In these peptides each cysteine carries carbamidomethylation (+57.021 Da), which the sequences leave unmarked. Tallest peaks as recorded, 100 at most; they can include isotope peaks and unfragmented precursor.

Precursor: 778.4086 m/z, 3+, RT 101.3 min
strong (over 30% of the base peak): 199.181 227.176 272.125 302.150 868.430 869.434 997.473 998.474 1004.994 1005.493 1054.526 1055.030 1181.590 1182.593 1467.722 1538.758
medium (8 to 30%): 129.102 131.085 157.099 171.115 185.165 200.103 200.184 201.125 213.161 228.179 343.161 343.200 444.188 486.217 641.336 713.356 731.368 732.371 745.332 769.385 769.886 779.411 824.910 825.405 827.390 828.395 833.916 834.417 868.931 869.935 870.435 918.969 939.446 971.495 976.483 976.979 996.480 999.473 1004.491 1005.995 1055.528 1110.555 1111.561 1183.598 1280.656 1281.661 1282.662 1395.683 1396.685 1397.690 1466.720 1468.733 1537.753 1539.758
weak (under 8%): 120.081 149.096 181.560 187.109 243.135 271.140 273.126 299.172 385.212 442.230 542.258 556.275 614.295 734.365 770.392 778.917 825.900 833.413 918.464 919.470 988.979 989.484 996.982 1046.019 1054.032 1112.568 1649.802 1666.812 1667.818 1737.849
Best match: LLVGDVAQAADVAIEHRNEAEL
Certainty: 99%
Modifications: none
Chemical formula: C100H165N29O35
Monoisotopic mass: 2332.2023 Da
Explained intensity: 52%
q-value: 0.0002
Observed mass: 2332.204 Da
Peak annotations: a2 = 199.18; b2 = 227.18; y10 isotope = 1182.59; VGD internal = 272.13; y13 isotope = 1467.72; y10 = 1181.59; y8 = 997.47; y8 isotope = 998.47; y7 = 868.43; y12 isotope = 1396.69; y11 isotope = 1281.66; y9 isotope = 1111.56; y9 = 1110.56; y13 = 1466.72; y12 = 1395.68; y11 = 1280.66; a2 isotope = 200.18; y19^2 = 1004.49; y14^2 isotope = 769.89; y13 2nd isotope = 1468.73; y15^2 isotope = 833.92; y14 = 1537.75; y12 2nd isotope = 1397.69; b2 isotope = 228.18; y6 = 731.37; GDVA internal = 343.16; y15-NH3^2 = 824.91; y15-NH3^2 isotope = 825.41; y10 2nd isotope = 1183.60; y8 2nd isotope = 999.47; y15^2 2nd isotope = 834.42; y6-H2O = 713.36; y6 isotope = 732.37; y14^2 = 769.39; y11 2nd isotope = 1282.66; y14^2 2nd isotope = 770.39; AQA internal = 271.14; y15^2 = 833.41; y20^2 = 1054.03; y9 2nd isotope = 1112.57; y15-NH3^2 2nd isotope = 825.90; VAQ internal = 299.17; VGD internal isotope = 273.13; y2-H2O = 243.14; y17^2 = 918.46

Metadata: The sample originates from Homo sapiens. The protease used was chymotrypsin. Instrument used: Orbitrap Eclipse. Fragmentation used: HCD.